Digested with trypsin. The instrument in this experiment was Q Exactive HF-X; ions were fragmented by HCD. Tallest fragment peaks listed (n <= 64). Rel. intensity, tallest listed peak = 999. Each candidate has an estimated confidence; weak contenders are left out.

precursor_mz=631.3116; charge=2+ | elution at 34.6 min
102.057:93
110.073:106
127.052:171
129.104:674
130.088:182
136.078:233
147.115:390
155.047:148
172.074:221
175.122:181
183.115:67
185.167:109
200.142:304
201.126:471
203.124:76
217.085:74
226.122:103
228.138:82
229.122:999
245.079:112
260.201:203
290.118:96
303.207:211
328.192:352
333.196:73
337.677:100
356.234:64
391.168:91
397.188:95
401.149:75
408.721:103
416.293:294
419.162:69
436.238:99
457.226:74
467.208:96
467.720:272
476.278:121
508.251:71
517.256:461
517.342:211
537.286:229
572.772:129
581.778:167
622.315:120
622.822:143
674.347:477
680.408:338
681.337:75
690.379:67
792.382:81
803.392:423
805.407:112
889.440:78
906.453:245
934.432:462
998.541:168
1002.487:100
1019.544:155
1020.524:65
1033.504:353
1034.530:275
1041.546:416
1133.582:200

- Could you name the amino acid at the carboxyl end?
  Arginine, written R.

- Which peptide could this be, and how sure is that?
  VEVMEHTNFR [very strong]

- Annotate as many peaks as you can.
  175.122 = y1 +R | 436.238 = y3 +NF | 537.286 = y4 +T | 674.347 = y5 +H | 337.677 = y5^2+ | 803.392 = y6 +E | 934.432 = y7 +M | 467.720 = y7^2+ | 1033.504 = y8 +V | 517.256 = y8^2+ | 581.778 = y9^2+ +E | 229.122 = b2 +VE | 328.192 = b3 +V | 508.251 = y8-18^2+ | 572.772 = y9-18^2+ | 201.126 = a2 | 102.057 = immonium E | 110.073 = immonium H
Probable co-eluting peptide: KNITDVDSEIK/2 at m/z 631.35, with 147.115 = y1 | 260.201 = y2 | 356.234 = b3 | 476.278 = y4 | 690.379 = y6 | 805.407 = y7 | 906.453 = y8 | 1002.487 = b9 | 1019.544 = y9 | 1133.582 = y10